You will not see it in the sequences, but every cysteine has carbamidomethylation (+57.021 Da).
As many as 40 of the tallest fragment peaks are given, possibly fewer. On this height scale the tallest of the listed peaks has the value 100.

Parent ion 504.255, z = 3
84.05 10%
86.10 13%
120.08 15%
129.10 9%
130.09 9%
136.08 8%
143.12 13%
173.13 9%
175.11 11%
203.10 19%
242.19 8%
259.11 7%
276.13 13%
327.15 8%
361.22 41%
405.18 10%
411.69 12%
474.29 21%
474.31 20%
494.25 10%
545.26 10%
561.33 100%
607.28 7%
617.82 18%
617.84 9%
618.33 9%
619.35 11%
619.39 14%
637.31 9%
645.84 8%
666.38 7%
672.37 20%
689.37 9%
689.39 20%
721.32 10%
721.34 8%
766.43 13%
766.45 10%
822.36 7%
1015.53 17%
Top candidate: TTFQENTQSISVR
P(correct): 0.99
Mods: none; Monoisotopic mass: 1509.7423 Da; Cleavages seen: 7 of 12; Organism: Homo sapiens; Observed mass: 1509.743 Da; Residues whose order the peaks leave open: F3-E5, S11-R13
Annotation: 561.33: y5, 361.22: y3, 689.39: y6, 474.31: y4, 672.37: y6-NH3, 203.10: b2, 1015.53: y9-H2O, 120.08: imm(F), 276.13: internal-FQ, 86.10: imm(L/I), 175.11: a2, 721.32: b6, 84.05: imm(E-H2O), 607.28: b5, 822.36: b7

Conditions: The sample derives from Homo sapiens. The sample: material: induced pluripotent stem cells; strain: 32R1-P32. Protease for the digest: trypsin. Instrument: TripleTOF 5600.